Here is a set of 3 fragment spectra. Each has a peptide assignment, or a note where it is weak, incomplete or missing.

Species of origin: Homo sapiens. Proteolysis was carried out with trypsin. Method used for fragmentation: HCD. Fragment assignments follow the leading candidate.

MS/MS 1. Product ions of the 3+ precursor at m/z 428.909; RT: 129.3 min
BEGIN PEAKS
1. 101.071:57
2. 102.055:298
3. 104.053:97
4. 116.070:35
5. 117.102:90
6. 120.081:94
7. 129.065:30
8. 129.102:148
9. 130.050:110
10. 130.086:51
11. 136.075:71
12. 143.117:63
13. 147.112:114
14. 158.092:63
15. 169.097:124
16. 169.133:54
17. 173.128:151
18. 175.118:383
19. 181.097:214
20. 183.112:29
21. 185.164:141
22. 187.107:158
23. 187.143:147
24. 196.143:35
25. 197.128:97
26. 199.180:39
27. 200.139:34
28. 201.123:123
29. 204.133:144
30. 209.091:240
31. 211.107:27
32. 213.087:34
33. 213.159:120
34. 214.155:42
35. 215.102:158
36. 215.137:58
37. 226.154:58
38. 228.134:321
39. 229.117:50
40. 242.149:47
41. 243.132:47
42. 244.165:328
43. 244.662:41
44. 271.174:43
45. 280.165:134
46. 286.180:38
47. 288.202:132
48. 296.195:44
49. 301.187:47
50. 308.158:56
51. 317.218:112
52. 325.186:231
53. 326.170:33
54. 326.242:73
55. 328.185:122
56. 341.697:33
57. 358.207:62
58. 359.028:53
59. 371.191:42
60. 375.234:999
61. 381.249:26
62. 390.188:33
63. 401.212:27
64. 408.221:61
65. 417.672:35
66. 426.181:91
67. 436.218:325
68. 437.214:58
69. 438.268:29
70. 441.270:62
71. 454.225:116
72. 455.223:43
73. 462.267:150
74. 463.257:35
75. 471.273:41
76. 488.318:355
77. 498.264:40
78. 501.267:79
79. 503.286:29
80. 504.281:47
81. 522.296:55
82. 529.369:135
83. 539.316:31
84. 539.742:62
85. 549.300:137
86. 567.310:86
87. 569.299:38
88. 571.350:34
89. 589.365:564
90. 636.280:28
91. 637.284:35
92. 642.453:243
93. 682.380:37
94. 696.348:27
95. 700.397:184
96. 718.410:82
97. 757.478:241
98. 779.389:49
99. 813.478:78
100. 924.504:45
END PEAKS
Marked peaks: y1 +R = 175.118, y2 +I = 288.202, y3 +S = 375.234, y4 +L = 488.318, y4²⁺ = 244.662, y5 +T = 589.365, y6 +E = 718.410, b3 +EPV = 326.170, b4 +Q = 454.225, b5 +L = 567.310, b6 +E = 696.348, y1-NH3 = 158.092, y2-NH3 = 271.174, y3-NH3 = 358.207, y5-H2O = 571.350, y5-H2O²⁺ = 286.180, y6-H2O = 700.397, y7-H2O = 813.478, y8-H2O²⁺ = 471.273, b2-H2O = 209.091, b3-H2O = 308.158, b4-H2O = 436.218, b5-H2O = 549.300, b7-H2O = 779.389, a1 = 102.055, a5 = 539.316, internal PV-CO = 169.133, internal LS-CO = 173.128, internal LS-H2O = 183.112, internal TL-CO = 187.143, internal PV = 197.128, internal VQ-CO = 200.139, internal LS = 201.123, internal QL-CO = 214.155, internal TL = 215.137, internal VQ = 228.134, internal QL = 242.149, internal LE = 243.132, internal PVQ = 325.186, internal QLE = 371.191, internal PVQL = 438.268, Q immonium = 101.071
First choice: EPVQLETLSIR (confidence 99%)
Formula: C56H97N15O19 | Species: Homo sapiens

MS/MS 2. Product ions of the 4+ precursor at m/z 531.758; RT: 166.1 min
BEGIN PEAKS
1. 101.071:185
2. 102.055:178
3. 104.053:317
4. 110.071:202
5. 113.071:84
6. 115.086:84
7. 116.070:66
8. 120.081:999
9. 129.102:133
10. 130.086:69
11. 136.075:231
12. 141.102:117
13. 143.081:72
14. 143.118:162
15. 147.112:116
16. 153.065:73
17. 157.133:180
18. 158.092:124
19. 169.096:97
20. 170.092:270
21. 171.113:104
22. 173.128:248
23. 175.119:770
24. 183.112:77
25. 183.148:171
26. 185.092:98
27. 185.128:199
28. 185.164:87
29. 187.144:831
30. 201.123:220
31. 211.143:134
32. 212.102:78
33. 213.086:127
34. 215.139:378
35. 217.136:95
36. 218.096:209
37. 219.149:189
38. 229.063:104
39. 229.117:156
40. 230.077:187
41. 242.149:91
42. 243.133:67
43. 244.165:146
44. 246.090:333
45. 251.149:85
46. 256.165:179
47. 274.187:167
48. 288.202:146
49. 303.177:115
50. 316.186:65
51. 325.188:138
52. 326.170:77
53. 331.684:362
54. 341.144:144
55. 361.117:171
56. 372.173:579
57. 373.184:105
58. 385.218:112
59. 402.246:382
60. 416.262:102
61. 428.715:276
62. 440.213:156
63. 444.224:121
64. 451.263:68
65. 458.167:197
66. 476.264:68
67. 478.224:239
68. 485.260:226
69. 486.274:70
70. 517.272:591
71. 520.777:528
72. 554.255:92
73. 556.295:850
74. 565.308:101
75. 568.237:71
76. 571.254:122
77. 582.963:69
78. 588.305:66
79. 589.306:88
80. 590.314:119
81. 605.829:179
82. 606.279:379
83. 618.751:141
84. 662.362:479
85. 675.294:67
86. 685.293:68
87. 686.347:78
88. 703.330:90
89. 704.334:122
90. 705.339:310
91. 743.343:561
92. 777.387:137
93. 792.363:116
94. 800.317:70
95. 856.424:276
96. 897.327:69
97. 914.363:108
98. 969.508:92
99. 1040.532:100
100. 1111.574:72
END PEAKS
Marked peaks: y1 +R = 175.119, y4 +STD = 478.224, y5 +Q = 606.279, y6 +H = 743.343, y6²⁺ = 372.173, y7 +L = 856.424, y7²⁺ = 428.715, y8 +L = 969.508, y8²⁺ = 485.260, y9 +A = 1040.532, y9²⁺ = 520.777, y10 +A = 1111.574, y10²⁺ = 556.295, y11²⁺ +V = 605.829, y14²⁺ +NDN = 777.387, b2 +NM = 246.090, b3 +D = 361.117, b4 +P = 458.167, b5 +L = 571.254, b6 +N = 685.293, b7 +D = 800.317, b8 +N = 914.363, y1-NH3 = 158.092, y3-H2O = 373.184, b2-NH3 = 229.063, b8-NH3 = 897.327, a2 = 218.096, internal VAA = 242.149, internal AAL = 256.165, internal PLN = 325.188, internal DPL = 326.170, internal DPLN = 440.213, internal PLNDN = 554.255, Q immonium = 101.071, M immonium = 104.053, H immonium = 110.071
First choice: NMDPLNDNVAALLHQSTDR (confidence 99%)
Formula: C87H142N28O32S | Species: Homo sapiens

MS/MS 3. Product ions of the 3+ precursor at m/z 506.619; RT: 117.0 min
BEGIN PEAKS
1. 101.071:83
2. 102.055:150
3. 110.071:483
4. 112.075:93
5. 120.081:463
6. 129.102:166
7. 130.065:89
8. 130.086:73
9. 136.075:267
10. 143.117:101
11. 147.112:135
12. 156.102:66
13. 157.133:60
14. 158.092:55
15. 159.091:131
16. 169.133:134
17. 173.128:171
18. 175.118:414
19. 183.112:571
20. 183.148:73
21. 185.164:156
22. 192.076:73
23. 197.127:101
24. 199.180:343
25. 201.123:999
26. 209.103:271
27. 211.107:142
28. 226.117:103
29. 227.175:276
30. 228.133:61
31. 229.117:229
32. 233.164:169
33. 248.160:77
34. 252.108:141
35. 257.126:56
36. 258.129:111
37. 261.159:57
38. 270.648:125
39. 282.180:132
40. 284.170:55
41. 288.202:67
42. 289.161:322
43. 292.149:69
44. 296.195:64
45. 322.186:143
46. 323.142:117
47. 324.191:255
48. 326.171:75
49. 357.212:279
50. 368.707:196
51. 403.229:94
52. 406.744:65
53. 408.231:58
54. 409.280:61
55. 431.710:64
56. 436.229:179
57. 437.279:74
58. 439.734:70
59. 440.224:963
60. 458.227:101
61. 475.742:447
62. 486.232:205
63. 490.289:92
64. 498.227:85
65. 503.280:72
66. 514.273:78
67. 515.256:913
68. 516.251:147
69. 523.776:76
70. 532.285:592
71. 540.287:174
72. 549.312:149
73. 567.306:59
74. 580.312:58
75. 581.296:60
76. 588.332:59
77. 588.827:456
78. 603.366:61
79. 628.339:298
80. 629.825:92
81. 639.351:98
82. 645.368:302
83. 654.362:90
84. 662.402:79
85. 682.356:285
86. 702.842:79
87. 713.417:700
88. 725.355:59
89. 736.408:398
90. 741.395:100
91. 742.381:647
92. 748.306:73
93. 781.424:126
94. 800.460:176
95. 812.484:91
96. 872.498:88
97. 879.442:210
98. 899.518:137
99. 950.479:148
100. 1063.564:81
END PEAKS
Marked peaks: y1 +R = 175.118, y2 +N = 289.161, y4 +PQ(deam) = 515.256, y4²⁺ = 258.129, y5 +L = 628.339, y6 +N = 742.381, y7 +H = 879.442, y7²⁺ = 440.224, y8 +A = 950.479, y8²⁺ = 475.742, y9 +L = 1063.564, y9²⁺ = 532.285, y10²⁺ +L = 588.827, y11²⁺ +L = 645.368, b2 +EV = 229.117, y1-NH3 = 158.092, y4-NH3 = 498.227, y6-NH3 = 725.355, y7-NH3²⁺ = 431.710, y9-NH3²⁺ = 523.776, y10-NH3²⁺ = 580.312, b2-H2O = 211.107, b3-H2O = 324.191, b4-H2O = 437.279, b8-H2O = 872.498, a1 = 102.055, a2 = 201.123, internal LL-CO = 199.180, internal AH = 209.103, internal LL = 227.175, internal NL = 228.133, internal HN = 252.108, internal LAH = 322.186, internal LAHN = 436.229, H immonium = 110.071
First choice: EVLLLAHNLPQ(deam)NR (confidence 75%) / EVLLLAHNLPQN(deam)R (confidence 20%)
Species: Homo sapiens